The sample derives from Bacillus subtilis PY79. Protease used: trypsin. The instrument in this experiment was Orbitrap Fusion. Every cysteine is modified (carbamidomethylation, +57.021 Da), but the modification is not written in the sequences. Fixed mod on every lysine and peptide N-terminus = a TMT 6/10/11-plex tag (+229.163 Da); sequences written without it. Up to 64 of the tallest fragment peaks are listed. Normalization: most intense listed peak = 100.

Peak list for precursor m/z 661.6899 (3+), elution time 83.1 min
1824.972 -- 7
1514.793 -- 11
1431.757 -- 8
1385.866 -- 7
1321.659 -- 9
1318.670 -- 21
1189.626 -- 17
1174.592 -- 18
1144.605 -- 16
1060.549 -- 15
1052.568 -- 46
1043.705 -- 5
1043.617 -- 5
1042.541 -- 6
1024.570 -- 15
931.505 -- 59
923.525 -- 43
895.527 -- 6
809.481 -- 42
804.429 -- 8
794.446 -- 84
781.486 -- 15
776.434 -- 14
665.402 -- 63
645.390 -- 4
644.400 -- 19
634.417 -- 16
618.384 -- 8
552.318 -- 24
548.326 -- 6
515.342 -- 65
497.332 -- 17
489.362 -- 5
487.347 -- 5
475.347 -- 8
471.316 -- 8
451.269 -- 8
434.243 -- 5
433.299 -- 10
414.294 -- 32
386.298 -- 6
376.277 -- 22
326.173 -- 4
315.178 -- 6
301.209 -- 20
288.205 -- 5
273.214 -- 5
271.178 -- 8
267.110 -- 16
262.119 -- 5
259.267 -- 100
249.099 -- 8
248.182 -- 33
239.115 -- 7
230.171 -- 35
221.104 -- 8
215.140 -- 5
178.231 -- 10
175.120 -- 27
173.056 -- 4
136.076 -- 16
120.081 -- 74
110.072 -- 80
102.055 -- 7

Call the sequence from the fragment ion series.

A neutral mass of 1982.048 Da follows from the precursor at m/z 661.6899 with charge 3+.

y-ion series, C-terminus onward, starting at 19.018 (water plus a proton):
y1 175.120: +156.102 = R
y2 288.205: +113.085 = L/I
y3 451.269: +163.064 = Y
y4 552.318: +101.049 = T
y5 665.402: +113.084 = L/I
y6 794.446: +129.044 = E
y7 931.505: +137.059 = H
y8 1060.549: +129.044 = E
y9 1174.592: +114.043 = N
y10 1321.659: +147.067 = F
Final y -> MH+: 661.40 = residues not identified by this step

From the N-terminus, the b series, with one proton (1.007) as its origin:
b1 301.209: +300.202 = A with the terminal +229.16
b2 414.294: +113.085 = L/I
b3 515.342: +101.048 = T
b5 809.481: +294.139 = a gap consistent with F + F
b6 923.525: +114.044 = N
b7 1052.568: +129.043 = E
b8 1189.626: +137.058 = H
b9 1318.670: +129.044 = E
b10 1431.757: +113.087 = L/I

Across the two ladders, b 515.342 to the complement of y 1321.659: 147.06 = F

The match is ALTFFNEHELTYLR (calculated mass 1982.046 Da). Telling L from I takes more than these masses.

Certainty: 99%
Fragment matches:
- 102.055: immonium E
- 110.072: immonium H
- 120.081: immonium F
- 136.076: immonium Y
- 175.120: y1+
- 215.140: int. LT
- 230.171: cleaved tag
- 239.115: int. EH-CO
- 249.099: int. EH-H2O
- 262.119: int. FN
- 267.110: int. EH
- 271.178: y2-NH3+
- 273.214: a1+
- 288.205: y2+
- 301.209: b1+
- 386.298: a2+
- 414.294: b2+
- 434.243: y3-NH3+
- 451.269: y3+
- 487.347: a3+
- 497.332: b3-H2O+
- 515.342: b3+
- 552.318: y4+
- 644.400: b4-H2O+
- 665.402: y5+
- 776.434: y6-H2O+
- 781.486: a5+
- 794.446: y6+
- 809.481: b5+
- 895.527: a6+
- 923.525: b6+
- 931.505: y7+
- 1024.570: a7+
- 1042.541: y8-H2O+
- 1052.568: b7+
- 1060.549: y8+
- 1174.592: y9+
- 1189.626: b8+
- 1318.670: b9+
- 1321.659: y10+
- 1431.757: b10+
- 1514.793: b11-H2O+